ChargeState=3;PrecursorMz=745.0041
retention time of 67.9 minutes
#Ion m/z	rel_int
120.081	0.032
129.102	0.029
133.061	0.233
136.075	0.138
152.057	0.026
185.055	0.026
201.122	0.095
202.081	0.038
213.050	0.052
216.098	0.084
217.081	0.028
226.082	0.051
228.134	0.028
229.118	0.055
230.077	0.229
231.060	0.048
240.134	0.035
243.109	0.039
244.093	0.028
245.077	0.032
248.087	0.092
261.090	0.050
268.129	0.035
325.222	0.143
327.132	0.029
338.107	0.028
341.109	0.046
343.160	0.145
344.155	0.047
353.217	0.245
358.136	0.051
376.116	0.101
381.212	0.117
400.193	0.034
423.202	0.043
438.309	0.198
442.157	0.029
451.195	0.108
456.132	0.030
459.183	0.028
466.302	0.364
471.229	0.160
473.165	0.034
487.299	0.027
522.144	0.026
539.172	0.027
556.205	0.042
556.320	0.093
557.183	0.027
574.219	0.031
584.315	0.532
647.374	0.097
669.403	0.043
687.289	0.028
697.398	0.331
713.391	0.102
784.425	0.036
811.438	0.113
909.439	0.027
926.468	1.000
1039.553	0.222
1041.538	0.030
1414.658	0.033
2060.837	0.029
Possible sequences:
* RNEALINDIMEDLDTNQDN | 99%
Modified residues: none; Theoretical neutral mass: 2231.9965 Da; Precursor error: -2.7 ppm; Backbone bonds with an ion: 10 of 18; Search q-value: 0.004; Specificity: one end was not made by the enzyme; Order not fixed by the main ion series: R1-E3, M10-D12, L13-Q17
What each peak is:
  133.06 y1
  248.09 y2
  400.19 b3
  471.23 b4
  584.32 b5
  697.40 b6
  811.44 b7
  926.47 b8
  1039.55 b9
  1414.66 b12
  230.08 y2-H2O
  231.06 y2-NH3
  358.14 y3-H2O
  473.17 y4-NH3
  909.44 b8-NH3
  556.32 a5
  669.40 a6
  201.12 internal-DI-CO
  216.10 internal-TN
  217.08 internal-DT
  226.08 internal-NE-H2O
  228.13 internal-IN
  229.12 internal-DI
  243.11 internal-NQ
  244.09 internal-NE
  245.08 internal-ED
  261.09 internal-ME
  343.16 internal-IND
  344.16 internal-TNQ
  376.12 internal-MED
  459.18 internal-DTNQ

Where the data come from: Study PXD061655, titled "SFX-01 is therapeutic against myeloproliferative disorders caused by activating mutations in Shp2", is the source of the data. Sample from Mus musculus. The sample: material: CD11b+ myeloid bone marrow cells; genotype: Ptpn11 D61G heterozygous; time: 2 h; medium: serum-free medium; extract: TiO2-enriched phosphopeptides. Enzyme used for proteolysis: trypsin. The data come from Q Exactive.